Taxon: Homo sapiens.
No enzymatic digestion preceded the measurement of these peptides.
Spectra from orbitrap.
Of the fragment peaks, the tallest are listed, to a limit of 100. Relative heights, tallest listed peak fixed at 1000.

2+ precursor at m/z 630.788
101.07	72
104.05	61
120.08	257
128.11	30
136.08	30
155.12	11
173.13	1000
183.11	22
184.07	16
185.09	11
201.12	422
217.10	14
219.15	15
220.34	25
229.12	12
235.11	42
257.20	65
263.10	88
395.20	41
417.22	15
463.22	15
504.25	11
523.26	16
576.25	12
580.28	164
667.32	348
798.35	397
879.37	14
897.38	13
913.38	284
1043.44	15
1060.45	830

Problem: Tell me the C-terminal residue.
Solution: Tyrosine, i.e. Y.

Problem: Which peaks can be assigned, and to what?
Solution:
| m/z | ion |
|---|---|
| 101.07 | imm Q |
| 104.05 | imm M |
| 120.08 | imm F |
| 136.08 | imm Y |
| 173.13 | a(2) |
| 183.11 | b(2)-H2O |
| 201.12 | b(2) |
| 235.11 | int FD-CO |
| 263.10 | int FD |
| 395.20 | y(3) |
| 463.22 | b(4) |
| 523.26 | y(4) |
| 576.25 | b(5)-H2O |
| 580.28 | y(5) |
| 667.32 | y(6) |
| 798.35 | y(7) |
| 913.38 | y(8) |
| 1060.45 | y(9) |

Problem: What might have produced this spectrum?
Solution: TVFDMSGQGRY, high

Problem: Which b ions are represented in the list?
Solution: b2 and b4.